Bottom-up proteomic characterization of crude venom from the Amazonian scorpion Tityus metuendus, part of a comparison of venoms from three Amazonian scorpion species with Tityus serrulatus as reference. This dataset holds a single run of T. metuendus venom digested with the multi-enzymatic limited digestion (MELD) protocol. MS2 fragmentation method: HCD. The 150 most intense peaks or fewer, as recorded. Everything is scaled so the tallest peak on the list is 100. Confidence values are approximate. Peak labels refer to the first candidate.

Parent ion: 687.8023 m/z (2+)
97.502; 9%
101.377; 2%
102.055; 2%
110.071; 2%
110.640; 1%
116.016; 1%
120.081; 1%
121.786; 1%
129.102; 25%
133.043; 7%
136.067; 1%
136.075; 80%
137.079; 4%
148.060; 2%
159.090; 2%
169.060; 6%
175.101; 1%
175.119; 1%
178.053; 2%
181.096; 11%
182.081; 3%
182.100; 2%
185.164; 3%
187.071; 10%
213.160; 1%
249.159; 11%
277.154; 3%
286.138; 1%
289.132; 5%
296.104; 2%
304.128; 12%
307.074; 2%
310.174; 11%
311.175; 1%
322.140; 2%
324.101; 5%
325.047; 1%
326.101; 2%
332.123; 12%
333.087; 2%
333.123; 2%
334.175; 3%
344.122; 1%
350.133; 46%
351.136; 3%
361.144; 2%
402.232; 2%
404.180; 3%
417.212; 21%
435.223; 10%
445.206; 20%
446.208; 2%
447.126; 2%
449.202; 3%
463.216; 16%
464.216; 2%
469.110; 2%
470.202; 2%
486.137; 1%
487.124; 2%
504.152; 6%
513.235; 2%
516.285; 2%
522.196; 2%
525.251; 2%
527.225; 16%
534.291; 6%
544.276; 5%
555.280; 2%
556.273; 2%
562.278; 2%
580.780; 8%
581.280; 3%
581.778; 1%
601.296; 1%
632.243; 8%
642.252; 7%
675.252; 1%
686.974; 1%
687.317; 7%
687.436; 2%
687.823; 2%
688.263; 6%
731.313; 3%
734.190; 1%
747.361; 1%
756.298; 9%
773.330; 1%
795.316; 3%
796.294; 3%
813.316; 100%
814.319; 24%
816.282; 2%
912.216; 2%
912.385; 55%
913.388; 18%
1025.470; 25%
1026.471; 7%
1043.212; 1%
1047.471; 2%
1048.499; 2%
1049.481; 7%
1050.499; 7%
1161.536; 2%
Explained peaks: y4 (470.202) | y5 +G (527.225) | y6 +D (642.252) | y7 +N (756.298) | y8 +G (813.316) | y9 +V (912.385) | y10 +L (1025.470) | y10++ (513.235) | b2 +EG (187.071) | b3 +Y (350.133) | b4 +L (463.216) | b5 +V (562.278) | y8-H2O (795.316) | y8-NH3 (796.294) | b2-H2O (169.060) | b3-H2O (332.123) | b4-H2O (445.206) | b5-H2O (544.276) | b6-H2O (601.296) | a1 (102.055) | a3 (322.140) | a4 (435.223) | a5 (534.291) | internal LV-CO (185.164) | internal LV (213.160) | internal YL-CO (249.159) | internal YL (277.154) | internal GCK (289.132) | internal GYL (334.175) | imm. Y (136.075) | imm. Y iso1 (137.079) | b3-H2O iso1 (333.123) | b3 iso1 (351.136) | b4-H2O iso1 (446.208) | b4 iso1 (464.216) | y8 iso1 (814.319) | y9 iso1 (913.388) | y10 iso1 (1026.471)
Shortlist: {"EGYLVGNDGCKYG": "99%"}
Chemical formula: C59H87N15O21S; Calculated monoisotopic mass: 1373.5922 Da; Precursor error: -1.5 ppm; Cleavages seen: 8 of 12; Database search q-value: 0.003; Order not fixed by the main ion series: E1-G2, C10-G13